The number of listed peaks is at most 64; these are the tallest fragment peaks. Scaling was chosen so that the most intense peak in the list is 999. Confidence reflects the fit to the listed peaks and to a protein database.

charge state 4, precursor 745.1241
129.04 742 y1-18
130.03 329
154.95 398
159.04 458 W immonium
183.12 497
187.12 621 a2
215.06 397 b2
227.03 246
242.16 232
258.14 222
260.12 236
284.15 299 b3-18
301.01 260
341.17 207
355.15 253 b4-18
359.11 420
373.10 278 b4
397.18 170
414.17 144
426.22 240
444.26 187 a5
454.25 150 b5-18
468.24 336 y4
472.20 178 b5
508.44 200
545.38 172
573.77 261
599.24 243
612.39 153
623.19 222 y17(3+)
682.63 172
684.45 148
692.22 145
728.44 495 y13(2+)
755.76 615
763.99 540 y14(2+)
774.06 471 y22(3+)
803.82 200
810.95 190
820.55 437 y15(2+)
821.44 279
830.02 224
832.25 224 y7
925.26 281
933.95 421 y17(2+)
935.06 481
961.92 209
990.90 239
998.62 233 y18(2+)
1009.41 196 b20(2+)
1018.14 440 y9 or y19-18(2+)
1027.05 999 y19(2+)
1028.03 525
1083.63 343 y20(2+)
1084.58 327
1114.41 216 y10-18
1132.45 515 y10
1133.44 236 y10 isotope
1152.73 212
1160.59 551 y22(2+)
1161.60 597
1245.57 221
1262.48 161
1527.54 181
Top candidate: ITSAVWGPLGENIIAGHENGELNHYSAK [almost certain]
Chemical formula: C132H201N37O42; Monoisotopic mass: 2976.4730 Da; Explained intensity: 51%; Protein: Eukaryotic translation initiation factor 3 subunit I (eif3i, Q66J51); Taxon: Xenopus laevis; Residues whose order the peaks leave open: I1-T2, S3-A4, G7-P8, N12-I13, G16-E18, N19-G20, L22-H24, Y25-K28

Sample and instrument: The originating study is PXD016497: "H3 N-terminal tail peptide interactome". Source species: Xenopus laevis. The proteins underwent trypsin digestion. The peptide ions were fragmented by HCD; the mass spectrometer was Orbitrap Fusion. Fragment m/z values are accurate only to about 0.5.